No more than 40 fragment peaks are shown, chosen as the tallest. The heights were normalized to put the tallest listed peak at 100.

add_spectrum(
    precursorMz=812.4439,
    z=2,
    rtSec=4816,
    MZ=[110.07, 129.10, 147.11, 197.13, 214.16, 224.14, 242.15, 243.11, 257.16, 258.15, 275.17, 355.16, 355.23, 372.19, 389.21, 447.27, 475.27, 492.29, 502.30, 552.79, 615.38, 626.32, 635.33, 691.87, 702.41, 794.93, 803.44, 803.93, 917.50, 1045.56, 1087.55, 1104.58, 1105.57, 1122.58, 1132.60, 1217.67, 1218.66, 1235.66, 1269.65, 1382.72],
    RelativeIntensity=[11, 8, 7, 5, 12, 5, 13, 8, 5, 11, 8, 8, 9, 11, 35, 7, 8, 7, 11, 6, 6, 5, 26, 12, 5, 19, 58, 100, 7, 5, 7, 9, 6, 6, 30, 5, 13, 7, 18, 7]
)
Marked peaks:
803.93: precursor-NH3++
803.44: precursor-H2O++
389.21: y3+
1132.60: y10+
635.33: y11++
1269.65: y11+
242.15: b2+
214.16: a2+
691.87: y12++
110.07: immonium H
372.19: y3-NH3+
258.15: y2-NH3+
502.30: y4+
1104.58: b10-H2O+
355.23: b3+
275.17: y2+
475.27: b4-NH3+
129.10: y1-H2O+
243.11: QN internal
147.11: y1+
917.50: y8+
492.29: b4+
1235.66: b11+
1105.57: b10-NH3+
615.38: y5+
552.79: b10-H2O++
1122.58: b10+
626.32: y11-H2O++
1217.67: b11-H2O+
224.14: b2-H2O+
1045.56: y9+
702.41: y6+
257.16: y2-H2O+
Match: QLLHSQNTSLINQK (confidence 0.99)
Mods: none
Formula: C69H118N22O23
Monoisotopic mass: 1622.8740 Da
Error: -0.5 ppm
Observed mass: 1622.873 Da
Order taken from the database: Q1-L2, N7-T8

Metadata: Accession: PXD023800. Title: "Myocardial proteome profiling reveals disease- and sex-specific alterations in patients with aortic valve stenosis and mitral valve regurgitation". The sample comes from Homo sapiens. The proteins had been digested by trypsin. MS/MS fragmentation: HCD.